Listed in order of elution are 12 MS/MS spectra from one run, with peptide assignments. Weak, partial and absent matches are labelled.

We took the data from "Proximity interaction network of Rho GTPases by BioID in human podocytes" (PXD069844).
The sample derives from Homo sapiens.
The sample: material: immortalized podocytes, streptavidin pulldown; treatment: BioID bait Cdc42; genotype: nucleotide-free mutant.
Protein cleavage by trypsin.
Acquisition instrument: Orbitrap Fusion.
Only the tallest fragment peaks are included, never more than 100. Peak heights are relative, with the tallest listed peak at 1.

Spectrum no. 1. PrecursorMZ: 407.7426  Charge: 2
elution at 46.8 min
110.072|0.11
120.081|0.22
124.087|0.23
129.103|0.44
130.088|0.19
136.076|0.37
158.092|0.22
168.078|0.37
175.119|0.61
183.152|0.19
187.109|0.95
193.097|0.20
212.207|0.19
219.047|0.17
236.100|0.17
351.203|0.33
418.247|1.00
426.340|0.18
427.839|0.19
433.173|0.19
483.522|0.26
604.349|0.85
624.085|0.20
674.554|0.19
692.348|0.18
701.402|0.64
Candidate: no peptide assigned
Observed mass: 813.471 Da

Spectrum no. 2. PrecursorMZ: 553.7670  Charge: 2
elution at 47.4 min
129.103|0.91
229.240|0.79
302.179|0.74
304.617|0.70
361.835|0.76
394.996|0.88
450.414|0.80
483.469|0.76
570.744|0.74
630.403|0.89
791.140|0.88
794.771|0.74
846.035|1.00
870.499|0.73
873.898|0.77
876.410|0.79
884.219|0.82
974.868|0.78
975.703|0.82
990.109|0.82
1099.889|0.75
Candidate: none found
Observed mass: 1105.519 Da

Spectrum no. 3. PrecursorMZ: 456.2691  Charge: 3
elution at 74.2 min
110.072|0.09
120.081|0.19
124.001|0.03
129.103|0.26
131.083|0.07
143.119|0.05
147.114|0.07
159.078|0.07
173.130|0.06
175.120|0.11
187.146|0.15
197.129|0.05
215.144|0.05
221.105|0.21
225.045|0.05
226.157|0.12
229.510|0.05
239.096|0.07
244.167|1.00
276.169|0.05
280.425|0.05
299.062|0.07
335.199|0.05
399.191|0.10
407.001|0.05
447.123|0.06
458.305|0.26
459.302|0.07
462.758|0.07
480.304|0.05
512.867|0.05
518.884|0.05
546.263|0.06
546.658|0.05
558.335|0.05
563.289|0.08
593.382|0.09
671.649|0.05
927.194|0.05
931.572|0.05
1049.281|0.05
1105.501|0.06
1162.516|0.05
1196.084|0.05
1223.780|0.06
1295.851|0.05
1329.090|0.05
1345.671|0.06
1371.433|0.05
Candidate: unassigned
Observed mass: 1365.785 Da

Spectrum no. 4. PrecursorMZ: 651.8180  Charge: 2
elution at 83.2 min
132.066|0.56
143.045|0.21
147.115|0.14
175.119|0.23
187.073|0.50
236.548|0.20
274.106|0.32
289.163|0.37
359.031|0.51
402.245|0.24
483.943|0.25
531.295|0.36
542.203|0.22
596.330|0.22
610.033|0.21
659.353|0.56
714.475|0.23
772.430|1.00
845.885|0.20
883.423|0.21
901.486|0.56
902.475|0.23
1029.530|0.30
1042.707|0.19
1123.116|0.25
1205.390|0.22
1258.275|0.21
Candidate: no confident match
Observed mass: 1301.621 Da

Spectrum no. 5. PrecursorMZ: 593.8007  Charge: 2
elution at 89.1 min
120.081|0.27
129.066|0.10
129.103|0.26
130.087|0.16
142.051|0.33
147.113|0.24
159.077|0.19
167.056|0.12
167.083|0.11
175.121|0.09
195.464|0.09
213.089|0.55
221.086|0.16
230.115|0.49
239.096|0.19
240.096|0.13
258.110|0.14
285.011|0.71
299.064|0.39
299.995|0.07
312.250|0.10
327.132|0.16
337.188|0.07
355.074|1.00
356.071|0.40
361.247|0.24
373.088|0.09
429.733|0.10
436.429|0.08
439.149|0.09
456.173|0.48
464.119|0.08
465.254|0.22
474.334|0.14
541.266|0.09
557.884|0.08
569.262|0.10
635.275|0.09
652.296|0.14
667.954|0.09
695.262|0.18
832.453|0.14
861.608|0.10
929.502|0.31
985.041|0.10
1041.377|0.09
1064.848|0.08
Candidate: unidentified
Observed mass: 1185.587 Da

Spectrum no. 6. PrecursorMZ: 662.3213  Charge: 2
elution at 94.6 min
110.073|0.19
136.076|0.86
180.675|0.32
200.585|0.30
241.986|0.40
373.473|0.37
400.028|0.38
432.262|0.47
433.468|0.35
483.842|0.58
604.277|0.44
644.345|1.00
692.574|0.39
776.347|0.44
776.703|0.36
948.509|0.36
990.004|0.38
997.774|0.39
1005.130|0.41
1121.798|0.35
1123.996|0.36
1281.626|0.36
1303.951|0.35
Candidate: unidentified
Observed mass: 1322.628 Da

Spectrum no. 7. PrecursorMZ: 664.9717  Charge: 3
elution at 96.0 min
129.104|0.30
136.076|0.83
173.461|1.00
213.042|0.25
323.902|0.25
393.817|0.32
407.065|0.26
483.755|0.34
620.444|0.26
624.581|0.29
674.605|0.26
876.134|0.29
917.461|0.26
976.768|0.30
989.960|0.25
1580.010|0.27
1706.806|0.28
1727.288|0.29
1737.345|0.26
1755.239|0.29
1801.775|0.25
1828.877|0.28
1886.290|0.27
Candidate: no confident match
Observed mass: 1991.893 Da

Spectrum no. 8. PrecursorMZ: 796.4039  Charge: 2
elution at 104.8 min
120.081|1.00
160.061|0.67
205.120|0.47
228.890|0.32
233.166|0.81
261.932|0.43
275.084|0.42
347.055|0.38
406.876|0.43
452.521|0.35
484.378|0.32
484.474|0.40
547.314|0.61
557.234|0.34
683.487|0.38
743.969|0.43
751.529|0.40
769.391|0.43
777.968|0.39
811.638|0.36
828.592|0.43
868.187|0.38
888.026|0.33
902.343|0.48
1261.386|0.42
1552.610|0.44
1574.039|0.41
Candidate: no reliable match
Observed mass: 1590.793 Da

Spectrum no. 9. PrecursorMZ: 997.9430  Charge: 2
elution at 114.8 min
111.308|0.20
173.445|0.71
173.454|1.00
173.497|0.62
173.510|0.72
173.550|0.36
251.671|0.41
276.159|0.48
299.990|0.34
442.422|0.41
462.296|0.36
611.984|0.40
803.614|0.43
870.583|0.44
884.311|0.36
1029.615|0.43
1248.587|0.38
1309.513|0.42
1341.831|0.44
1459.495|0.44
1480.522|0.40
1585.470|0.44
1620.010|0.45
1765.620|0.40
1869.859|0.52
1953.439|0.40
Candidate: unassigned
Observed mass: 1993.871 Da

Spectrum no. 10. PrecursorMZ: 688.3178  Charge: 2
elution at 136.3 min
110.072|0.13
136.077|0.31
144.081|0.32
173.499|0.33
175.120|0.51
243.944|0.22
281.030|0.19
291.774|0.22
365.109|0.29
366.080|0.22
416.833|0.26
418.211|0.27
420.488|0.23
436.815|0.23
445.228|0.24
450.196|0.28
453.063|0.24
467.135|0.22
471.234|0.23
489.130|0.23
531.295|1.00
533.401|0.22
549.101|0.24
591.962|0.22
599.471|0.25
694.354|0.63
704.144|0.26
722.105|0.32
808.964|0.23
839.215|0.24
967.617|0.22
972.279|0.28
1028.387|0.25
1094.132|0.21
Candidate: no confident match
Observed mass: 1374.621 Da

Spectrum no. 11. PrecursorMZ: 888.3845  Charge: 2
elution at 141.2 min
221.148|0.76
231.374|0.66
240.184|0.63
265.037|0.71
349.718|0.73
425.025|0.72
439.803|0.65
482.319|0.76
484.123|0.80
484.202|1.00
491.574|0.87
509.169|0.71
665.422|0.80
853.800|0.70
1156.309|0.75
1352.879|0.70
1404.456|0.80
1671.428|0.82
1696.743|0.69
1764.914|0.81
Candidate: unidentified
Observed mass: 1774.754 Da

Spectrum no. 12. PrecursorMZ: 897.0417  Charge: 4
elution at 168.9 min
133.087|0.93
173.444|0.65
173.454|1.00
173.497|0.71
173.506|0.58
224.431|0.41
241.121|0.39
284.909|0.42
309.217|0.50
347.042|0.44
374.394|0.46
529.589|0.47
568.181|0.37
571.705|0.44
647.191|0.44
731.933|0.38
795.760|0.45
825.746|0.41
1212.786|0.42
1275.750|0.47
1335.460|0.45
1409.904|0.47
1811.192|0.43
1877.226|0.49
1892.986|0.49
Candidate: unknown
Observed mass: 3584.138 Da